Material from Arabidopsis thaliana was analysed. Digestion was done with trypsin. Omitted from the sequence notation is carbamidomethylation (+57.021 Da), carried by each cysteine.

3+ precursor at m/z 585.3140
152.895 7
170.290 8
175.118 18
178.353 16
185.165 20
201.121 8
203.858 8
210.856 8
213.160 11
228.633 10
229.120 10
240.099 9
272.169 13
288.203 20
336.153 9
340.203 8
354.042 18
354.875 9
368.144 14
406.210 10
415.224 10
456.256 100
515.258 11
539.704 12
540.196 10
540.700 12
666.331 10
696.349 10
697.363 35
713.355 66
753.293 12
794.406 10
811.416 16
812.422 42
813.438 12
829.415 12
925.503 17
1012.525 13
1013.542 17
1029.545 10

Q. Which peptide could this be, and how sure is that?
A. VLGNMVQSLVEQPSPR
Certainty: 0.99
Next best: n/a

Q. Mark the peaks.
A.
456.256 → y4
713.355 → y6
812.422 → y7
185.165 → a2
175.118 → y1
925.503 → y8
811.416 → b8-H2O
1012.525 → y9
272.169 → y2
829.415 → b8
213.160 → b2
515.258 → b5
794.406 → y7-H2O
228.633 → y4 2+
201.121 → internal SL